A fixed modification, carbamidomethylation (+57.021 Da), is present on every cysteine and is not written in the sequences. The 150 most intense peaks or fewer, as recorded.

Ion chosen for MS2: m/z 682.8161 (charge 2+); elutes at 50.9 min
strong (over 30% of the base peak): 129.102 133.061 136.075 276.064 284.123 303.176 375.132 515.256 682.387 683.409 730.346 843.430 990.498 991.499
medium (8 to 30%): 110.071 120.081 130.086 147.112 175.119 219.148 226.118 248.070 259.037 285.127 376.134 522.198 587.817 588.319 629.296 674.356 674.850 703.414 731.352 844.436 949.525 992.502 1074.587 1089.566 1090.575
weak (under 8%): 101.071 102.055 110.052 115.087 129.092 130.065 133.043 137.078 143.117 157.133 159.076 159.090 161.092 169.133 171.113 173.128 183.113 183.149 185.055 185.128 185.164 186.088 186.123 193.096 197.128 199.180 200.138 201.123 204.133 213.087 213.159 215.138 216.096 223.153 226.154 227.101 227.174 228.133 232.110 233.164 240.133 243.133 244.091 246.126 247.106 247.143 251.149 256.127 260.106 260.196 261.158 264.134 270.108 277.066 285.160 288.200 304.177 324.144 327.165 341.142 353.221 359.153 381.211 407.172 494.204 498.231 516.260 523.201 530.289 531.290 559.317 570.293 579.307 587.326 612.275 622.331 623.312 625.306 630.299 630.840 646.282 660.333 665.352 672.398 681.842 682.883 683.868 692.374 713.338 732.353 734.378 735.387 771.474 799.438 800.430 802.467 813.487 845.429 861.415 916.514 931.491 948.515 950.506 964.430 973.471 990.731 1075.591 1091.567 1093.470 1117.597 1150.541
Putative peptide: DCVFITNPDQR
Certainty: 99%
Elemental formula: C57H89N17O20S
Mass error: -1.0 ppm
Explained intensity: 53%
Bonds covered: 9 of 10
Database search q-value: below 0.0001
From protein: Tr-type G domain-containing protein (A0A7M7G7I0)
Taxon: Nasonia vitripennis
Observed mass: 1363.618 Da
Order not shown by the fragments: P8-D9
What each peak is: y1 +R = 175.119, y2 +Q = 303.176, y4 +PD = 515.256, y5 +N = 629.296, y6 +T = 730.346, y7 +I = 843.430, y8 +F = 990.498, y9 +V = 1089.566, y10^2 +C = 625.306, b2 +DC = 276.064, b3 +V = 375.132, b4 +F = 522.198, y4-17 = 498.231, y5-17 = 612.275, y8-17 = 973.471, a2 = 248.070, a4 = 494.204, internal IT-18 = 197.128, internal PD = 213.087, internal IT = 215.138, internal TN = 216.096, internal VF-28 = 219.148, internal CV-28 = 232.110, internal FI-28 = 233.164, internal DQ = 244.091, internal VF = 247.143, internal CV = 260.106, internal FI = 261.158, internal PDQ = 341.142, internal CVF = 407.172, Imm-Q = 101.071, Imm-F = 120.081, Imm-C(cam) = 133.043, b2 13C = 277.066, y2 13C = 304.177, b3 13C = 376.134, y4 13C = 516.260, b4 13C = 523.201, y5 13C = 630.299, y6 13C = 731.352, y6 13C2 = 732.353, y7 13C = 844.436, y8 13C = 991.499, y8 13C2 = 992.502, y9 13C = 1090.575

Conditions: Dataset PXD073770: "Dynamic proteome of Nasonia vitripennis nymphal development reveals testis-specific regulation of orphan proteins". The material is from Nasonia vitripennis. Proteins were digested with trypsin. For these measurements the instrument was Q Exactive HF.